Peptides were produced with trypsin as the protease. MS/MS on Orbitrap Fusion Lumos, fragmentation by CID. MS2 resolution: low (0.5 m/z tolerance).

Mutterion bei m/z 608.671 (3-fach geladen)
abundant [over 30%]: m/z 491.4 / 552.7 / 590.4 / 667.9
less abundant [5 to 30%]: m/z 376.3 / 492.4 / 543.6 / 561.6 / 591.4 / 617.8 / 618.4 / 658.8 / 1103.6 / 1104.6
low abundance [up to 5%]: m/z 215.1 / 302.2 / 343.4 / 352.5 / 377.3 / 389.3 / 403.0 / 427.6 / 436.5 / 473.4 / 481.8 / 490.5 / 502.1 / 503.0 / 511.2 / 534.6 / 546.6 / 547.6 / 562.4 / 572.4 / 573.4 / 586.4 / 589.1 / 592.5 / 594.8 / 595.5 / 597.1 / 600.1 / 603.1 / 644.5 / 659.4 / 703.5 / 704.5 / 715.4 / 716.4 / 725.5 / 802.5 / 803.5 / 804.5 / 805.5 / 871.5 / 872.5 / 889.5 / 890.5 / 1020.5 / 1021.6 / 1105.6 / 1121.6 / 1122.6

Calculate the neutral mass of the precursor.
1822.991 Da, the result of (m/z minus 1.00728) times 3.

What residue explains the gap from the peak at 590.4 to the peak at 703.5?
The spacing comes out at 113.1. That corresponds to leucine or isoleucine (L/I), residue mass 113.1.

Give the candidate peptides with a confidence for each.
{"[+229.1629]-IWDASSMTLVDK[+229.1629]": "secure"}

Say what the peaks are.
376.3 (y1), 377.3 (y1 isotope), 473.4 (y2-H2O), 491.4 (y2), 492.4 (y2 isotope), 552.7 (b8-H2O++), 561.6 (b8++), 572.4 (y3-H2O), 590.4 (y3), 617.8 (b9++), 667.9 (b10++), 703.5 (y4), 715.4 (b4), 802.5 (b5), 889.5 (b6), 1020.5 (b7), 1103.6 (b8-H2O), 1121.6 (b8)

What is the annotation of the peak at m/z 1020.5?
The m/z 1020.5 peak is b7, meaning the first 7 residues (IWDASSM), charge 1+.